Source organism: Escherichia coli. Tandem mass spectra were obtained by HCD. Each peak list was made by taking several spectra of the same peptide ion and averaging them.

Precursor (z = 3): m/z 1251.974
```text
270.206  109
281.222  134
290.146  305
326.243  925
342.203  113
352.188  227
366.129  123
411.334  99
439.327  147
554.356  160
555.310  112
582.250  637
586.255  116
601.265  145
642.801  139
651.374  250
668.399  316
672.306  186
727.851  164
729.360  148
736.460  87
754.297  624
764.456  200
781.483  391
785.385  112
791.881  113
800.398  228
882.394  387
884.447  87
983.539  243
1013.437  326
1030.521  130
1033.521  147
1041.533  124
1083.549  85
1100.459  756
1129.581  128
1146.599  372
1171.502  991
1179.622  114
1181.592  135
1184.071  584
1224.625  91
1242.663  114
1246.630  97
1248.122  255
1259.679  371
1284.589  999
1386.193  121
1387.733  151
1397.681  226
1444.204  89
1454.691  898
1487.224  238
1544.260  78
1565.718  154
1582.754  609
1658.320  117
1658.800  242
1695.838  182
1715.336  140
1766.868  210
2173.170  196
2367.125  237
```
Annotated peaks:
290.146 → y2
582.250 → y4
754.297 → y6
882.394 → y7
1013.437 → y8
1100.459 → y9
1171.502 → y10
586.255 → y10^2
1284.589 → y11
642.801 → y11^2
1397.681 → y12
1454.691 → y13
727.851 → y13^2
1582.754 → y14
791.881 → y14^2
1695.838 → y15
1766.868 → y16
2367.125 → y22
1184.071 → y22^2
1248.122 → y23^2
1386.193 → y25^2
1487.224 → y27^2
326.243 → b3
439.327 → b4
554.356 → b5
668.399 → b6
781.483 → b7
983.539 → b9
1146.599 → b10
1259.679 → b11
1565.718 → y14-NH3
651.374 → b6-NH3
764.456 → b7-NH3
1129.581 → b10-NH3
1242.663 → b11-NH3
411.334 → a4
342.203 → internal LLD
366.129 → internal SDY
601.265 → internal PGMSVE
Possible identities:
* VLLLDNLSDYIKPGMSVEAIQGIIASMKGDYEDR [0.99]
PTMs: none
Calculated mass: 3752.9005 Da
Matched intensity: 80%
Source protein: Pole-localizer protein TmaR (tmaR, P0A8M6)
Protein positions: 42-75